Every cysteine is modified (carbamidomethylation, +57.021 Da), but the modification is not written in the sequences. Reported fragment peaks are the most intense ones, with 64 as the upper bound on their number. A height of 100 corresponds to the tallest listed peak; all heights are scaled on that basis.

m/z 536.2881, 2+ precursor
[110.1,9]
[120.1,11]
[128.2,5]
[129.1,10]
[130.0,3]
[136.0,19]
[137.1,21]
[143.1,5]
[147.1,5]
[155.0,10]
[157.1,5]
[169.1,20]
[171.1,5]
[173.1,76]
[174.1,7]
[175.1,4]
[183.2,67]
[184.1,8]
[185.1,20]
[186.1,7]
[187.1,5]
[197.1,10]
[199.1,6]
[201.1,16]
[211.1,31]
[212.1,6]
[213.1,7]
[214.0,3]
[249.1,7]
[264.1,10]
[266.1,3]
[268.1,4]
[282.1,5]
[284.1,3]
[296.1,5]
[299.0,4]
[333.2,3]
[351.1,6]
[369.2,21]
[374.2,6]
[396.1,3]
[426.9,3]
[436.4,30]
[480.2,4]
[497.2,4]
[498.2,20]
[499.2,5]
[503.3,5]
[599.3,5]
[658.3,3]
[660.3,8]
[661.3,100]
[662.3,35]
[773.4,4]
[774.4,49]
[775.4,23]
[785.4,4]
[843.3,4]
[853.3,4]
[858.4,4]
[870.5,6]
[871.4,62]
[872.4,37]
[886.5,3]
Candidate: TVPLYESPR[Label:13C(6)15N(4)]
Estimated probability: 0.99
Could also be: n/a
Elemental formula: C42[13C]6H76N8[15N]4O15
Monoisotopic mass: 1070.5636 Da
Cleavages seen: 7 of 8
Peak annotations:
136.0  imm(Y)
173.1  a2
183.2  b2-H2O
185.1  y1
201.1  b2
264.1  y2-H2O
282.1  y2
351.1  y3-H2O
369.2  y3
436.4  y7++
480.2  y4-H2O
498.2  y4
499.2  y4 13C
661.3  y5
662.3  y5 13C
774.4  y6
775.4  y6 13C
853.3  y7-H2O
871.4  y7
872.4  y7 13C

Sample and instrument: Sample species: Homo sapiens. Instrument of acquisition: Orbitrap Fusion. Fragment tolerance: 0.5 m/z.